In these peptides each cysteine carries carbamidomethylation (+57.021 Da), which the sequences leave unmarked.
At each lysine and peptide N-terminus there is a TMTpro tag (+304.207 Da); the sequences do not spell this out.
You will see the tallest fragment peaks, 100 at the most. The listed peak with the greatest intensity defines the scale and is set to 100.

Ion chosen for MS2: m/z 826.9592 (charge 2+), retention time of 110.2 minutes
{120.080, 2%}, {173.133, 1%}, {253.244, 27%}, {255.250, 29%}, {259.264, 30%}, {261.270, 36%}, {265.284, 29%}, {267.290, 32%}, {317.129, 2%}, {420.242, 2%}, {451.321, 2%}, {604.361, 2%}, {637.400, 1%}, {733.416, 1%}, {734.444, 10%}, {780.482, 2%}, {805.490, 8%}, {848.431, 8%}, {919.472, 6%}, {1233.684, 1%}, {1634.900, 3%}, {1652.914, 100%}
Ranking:
1) DLAEDAPWK (fairly high)
Modifications: only the fixed ones
Calculated monoisotopic mass: 1651.9067 Da
Cleavages seen: 6 of 8
Residues the ladder does not order: L2-A3, E4-D5
Peak labels: 1652.91 -> parent | 734.44 -> y3 | 805.49 -> y4 | 848.43 -> b5 | 919.47 -> b6 | 451.32 -> y1 | 420.24 -> b1 | 604.36 -> b3 | 1233.68 -> y8 | 637.40 -> y2

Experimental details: Origin (species): Cricetulus griseus. The proteins underwent trypsin digestion. Tandem mass spectra were obtained on timsTOF Pro.